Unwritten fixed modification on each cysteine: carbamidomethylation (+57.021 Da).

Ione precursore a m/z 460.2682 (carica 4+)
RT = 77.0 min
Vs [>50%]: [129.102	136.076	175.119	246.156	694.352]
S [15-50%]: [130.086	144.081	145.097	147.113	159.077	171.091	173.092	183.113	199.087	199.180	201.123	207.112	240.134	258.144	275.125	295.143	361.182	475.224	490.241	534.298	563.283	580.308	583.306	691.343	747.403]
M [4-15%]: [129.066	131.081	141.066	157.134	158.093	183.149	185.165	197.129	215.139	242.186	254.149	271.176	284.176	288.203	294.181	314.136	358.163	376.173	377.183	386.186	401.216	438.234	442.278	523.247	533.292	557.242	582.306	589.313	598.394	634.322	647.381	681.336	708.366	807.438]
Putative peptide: GTVIKVPLKVEQANN[+0.9840]AR (confidence 90%)
Molecular formula: C80H140N24O25 | Precursor mass error: +0.8 ppm | Matched intensity: 22% | Bonds covered: 7 of 16 | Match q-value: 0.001 | Precursor neutral mass: 1837.044 Da
Fragment matches:
175.119: y1
246.156: y2
361.182: y3
475.224: y4
159.077: b2
258.144: b3
598.394: b6
158.093: y1-17
141.066: b2-18
240.134: b3-18
131.081: a2

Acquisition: The specimen is from Mus musculus. Experimental condition: material: whole brain lysate immunoprecipitate; treatment: control IgG IP; extract: gel plug in-gel tryptic digest. Protease for the digest: trypsin. Mass spectrometer: Q Exactive Plus. Fragmentation method: HCD.